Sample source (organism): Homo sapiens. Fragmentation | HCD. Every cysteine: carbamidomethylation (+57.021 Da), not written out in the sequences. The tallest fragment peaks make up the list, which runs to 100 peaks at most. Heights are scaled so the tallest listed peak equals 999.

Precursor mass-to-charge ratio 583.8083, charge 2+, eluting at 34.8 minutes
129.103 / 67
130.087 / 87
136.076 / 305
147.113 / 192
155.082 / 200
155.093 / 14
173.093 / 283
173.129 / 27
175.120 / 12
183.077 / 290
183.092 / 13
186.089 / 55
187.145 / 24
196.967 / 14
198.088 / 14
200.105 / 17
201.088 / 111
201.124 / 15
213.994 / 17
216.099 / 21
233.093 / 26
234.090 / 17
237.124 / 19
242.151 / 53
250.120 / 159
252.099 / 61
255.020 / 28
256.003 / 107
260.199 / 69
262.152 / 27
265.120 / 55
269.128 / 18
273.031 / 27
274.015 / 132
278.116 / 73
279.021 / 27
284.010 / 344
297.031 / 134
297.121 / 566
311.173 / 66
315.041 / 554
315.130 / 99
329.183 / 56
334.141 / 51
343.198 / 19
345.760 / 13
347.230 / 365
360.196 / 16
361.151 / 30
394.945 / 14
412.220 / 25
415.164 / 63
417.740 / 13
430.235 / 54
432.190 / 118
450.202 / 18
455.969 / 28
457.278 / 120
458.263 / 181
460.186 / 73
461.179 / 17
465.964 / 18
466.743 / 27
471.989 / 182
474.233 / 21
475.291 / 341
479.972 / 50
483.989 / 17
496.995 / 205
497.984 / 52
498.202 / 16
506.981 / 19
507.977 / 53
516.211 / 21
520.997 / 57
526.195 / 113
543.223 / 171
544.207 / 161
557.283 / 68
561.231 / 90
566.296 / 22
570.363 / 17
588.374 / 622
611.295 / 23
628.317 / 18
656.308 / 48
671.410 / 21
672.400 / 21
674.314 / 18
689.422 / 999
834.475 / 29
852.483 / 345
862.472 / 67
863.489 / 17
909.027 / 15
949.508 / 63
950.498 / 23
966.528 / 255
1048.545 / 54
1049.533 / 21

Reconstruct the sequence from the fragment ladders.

For precursor m/z 583.8083 and charge 2+: neutral mass 1165.602 Da.

y ladder as read from the C-terminus, with water plus a proton (19.018) as the base:
y1 147.113: +128.095 = K
y2 260.199: +113.086 = L/I
y3 347.230: +87.031 = S
y4 475.291: +128.061 = Q
y5 588.374: +113.083 = L/I
y6 689.422: +101.048 = T
y7 852.483: +163.061 = Y
y8 966.528: +114.045 = N
Step from the last y ion to MH+: 200.08 = a gap, perhaps A + E

The b ladder begins at 1.007 (a proton) and is read from the N-terminus:
b2 201.088: +200.081 = a gap, perhaps A + E
b3 315.130: +114.042 = N

Reading, N- to C-terminus: <gap 200.081>NYTLQSLK (unresolved stretches are given as masses). L is written for L/I.

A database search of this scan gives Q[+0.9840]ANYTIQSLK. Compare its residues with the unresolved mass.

Q[+0.9840]A accounts for the 200.081 gap (calc. 200.080).
Its calculated mass is 1165.598 Da, and the precursor gives 1165.602.

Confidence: secure, 99%
Assignments: 129.103 is y1-H2O; 130.087 is y1-NH3; 136.076 is immonium Y; 147.113 is y1; 173.093 is a2; 173.129 is int(SL-CO); 183.077 is b2-H2O; 186.089 is int(AN); 198.088 is int(QS-H2O); 201.088 is b2; 201.124 is int(SL); 216.099 is int(QS); 237.124 is int(YT-CO); 242.151 is int(IQ); 250.120 is int(NY-CO); 260.199 is y2; 265.120 is int(YT); 278.116 is int(NY); 297.121 is b3-H2O; 311.173 is int(IQS-H2O); 315.130 is b3; 329.183 is int(IQS); 343.198 is int(TIQ); 347.230 is y3; 417.740 is y7-H2O^2; 430.235 is int(TIQS); 450.202 is int(ANYT); 457.278 is y4-H2O; 458.263 is y4-NH3; 460.186 is b4-H2O; 475.291 is y4; 561.231 is b5-H2O; 570.363 is y5-H2O; 588.374 is y5; 671.410 is y6-H2O; 672.400 is y6-NH3; 674.314 is b6-H2O; 689.422 is y6; 834.475 is y7-H2O; 852.483 is y7; 949.508 is y8-NH3; 966.528 is y8